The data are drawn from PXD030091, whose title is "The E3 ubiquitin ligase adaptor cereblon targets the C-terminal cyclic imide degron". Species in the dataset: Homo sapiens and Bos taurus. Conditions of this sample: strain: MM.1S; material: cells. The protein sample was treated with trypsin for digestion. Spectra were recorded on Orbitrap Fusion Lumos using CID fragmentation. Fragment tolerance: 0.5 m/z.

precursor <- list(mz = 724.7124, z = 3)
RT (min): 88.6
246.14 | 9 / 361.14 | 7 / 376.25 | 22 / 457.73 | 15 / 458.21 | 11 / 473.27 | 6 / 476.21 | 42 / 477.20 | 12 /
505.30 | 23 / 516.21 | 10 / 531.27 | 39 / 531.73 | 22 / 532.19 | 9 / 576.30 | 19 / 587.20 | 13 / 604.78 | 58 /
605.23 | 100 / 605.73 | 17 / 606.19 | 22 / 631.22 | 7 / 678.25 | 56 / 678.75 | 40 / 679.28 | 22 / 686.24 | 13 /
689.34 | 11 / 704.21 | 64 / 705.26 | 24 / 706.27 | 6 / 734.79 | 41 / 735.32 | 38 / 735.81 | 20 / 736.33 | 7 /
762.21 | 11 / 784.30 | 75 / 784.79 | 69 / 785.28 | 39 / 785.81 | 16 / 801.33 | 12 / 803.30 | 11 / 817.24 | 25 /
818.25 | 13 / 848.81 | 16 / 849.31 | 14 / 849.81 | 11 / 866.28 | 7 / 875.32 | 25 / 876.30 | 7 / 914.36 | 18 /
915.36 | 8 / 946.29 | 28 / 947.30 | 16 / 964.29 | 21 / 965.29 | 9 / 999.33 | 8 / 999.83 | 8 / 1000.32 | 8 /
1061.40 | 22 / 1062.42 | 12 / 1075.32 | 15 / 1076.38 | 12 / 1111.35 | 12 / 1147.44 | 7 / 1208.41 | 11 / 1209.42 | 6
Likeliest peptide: [TMT6plex]-TLDNQLFFFLVEDDAR
P(correct): 99%
Calculated monoisotopic mass: 2171.1102 Da; Precursor mass error: +2.4 ppm; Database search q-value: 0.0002; From protein: Integrin beta-7 (ITGB7, P26010); Position in protein: 692-707; Protein's organism: Homo sapiens; Precursor neutral mass: 2171.115 Da; Residues the ladder does not order: T1-Q5
Fragment ions:
246.14: y2
361.14: y3
476.21: y4
477.20: y4 iso1
531.27: a3
604.78: b8++
678.25: b9++
686.24: y11++ or y6-H2O
704.21: y6
705.26: y6 iso1
734.79: b10++
784.30: b11++
801.33: b5
817.24: y7
818.25: y7 iso1
848.81: b12++
914.36: b6
915.36: b6 iso1
946.29: y8-H2O
947.30: y8-H2O iso1
964.29: y8
965.29: y8 iso1
999.33: b15++
1061.40: b7
1062.42: b7 iso1
1111.35: y9
1208.41: b8
1209.42: b8 iso1